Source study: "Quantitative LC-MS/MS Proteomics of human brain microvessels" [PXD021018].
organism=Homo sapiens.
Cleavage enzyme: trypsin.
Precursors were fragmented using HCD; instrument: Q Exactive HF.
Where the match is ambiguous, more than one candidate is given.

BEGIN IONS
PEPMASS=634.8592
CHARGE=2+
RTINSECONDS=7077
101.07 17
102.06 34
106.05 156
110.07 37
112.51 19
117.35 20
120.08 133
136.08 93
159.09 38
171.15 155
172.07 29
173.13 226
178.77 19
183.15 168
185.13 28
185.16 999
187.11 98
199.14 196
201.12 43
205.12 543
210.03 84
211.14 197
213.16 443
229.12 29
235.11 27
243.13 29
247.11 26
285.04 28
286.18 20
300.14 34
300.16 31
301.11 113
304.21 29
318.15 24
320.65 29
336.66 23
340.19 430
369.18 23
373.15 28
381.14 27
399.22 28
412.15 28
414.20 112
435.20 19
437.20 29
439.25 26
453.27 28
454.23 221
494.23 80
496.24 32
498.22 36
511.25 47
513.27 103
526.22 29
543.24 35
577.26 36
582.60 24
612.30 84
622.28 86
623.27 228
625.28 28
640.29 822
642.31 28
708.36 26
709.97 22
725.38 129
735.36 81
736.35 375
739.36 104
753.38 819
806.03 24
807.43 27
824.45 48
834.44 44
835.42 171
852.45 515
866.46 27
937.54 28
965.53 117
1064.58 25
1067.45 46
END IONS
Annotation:
mz,ion
106.05,y1
205.12,y2
213.16,b2
852.45,b8
965.53,b9
1064.58,b10
187.11,y2-18
286.18,y3-18
834.44,b8-18
835.42,b8-17
185.16,a2
824.45,a8
937.54,a9
300.16,int GEI
301.11,int ENG
340.19,int PLE
399.22,int GEIV
414.20,int LENG
439.25,int VPLE
454.23,int PLEN
511.25,int PLENG
640.29,int PLENGE
102.06,immonium E
Peptide call: IVPLENGEIVVS (fair)
Precursor neutral mass: 1267.704 Da